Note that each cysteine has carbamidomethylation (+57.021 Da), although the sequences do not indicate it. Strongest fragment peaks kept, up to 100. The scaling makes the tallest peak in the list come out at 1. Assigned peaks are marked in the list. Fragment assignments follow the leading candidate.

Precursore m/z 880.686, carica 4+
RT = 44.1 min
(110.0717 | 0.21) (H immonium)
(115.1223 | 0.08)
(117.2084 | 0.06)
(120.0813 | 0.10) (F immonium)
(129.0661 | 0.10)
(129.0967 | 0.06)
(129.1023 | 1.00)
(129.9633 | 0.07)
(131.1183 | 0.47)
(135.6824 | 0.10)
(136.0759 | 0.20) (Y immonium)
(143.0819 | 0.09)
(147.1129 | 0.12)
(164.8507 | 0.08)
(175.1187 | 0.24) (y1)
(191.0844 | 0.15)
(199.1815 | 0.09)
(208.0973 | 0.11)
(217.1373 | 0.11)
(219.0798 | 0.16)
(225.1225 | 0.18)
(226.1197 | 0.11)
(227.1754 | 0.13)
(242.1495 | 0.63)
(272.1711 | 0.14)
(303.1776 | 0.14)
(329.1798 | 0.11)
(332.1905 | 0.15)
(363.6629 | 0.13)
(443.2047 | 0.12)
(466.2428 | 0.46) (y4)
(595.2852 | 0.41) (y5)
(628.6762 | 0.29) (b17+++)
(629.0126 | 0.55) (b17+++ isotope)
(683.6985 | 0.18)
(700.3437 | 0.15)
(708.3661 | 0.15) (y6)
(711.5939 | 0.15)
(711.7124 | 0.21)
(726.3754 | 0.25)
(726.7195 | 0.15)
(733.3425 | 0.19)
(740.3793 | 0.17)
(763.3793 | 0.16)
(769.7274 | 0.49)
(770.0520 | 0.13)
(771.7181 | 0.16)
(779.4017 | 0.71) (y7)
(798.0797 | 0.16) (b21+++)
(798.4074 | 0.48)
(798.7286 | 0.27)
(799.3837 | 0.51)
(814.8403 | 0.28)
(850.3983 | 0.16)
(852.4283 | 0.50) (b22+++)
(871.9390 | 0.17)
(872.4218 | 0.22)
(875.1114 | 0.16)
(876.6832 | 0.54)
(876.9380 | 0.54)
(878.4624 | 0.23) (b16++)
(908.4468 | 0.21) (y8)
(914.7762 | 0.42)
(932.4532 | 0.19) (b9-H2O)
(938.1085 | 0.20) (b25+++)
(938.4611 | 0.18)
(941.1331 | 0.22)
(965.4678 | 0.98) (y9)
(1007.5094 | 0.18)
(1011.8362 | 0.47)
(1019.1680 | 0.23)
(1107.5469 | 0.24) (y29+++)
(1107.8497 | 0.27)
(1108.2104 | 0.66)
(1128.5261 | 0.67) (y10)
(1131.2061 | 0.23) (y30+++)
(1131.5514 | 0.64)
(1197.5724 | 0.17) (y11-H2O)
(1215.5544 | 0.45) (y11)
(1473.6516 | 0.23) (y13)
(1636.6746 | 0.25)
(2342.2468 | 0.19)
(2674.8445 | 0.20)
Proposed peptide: KASSNPDLHLNRATLHKYEESYGEALEGFSR
Probability: 0.90
Modified residues: none | Chemical formula: C153H235N45O51 | Calculated mass: 3518.7179 Da | Matched intensity: 35%

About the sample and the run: organism=Homo sapiens. Digested with trypsin. Fragmented using HCD.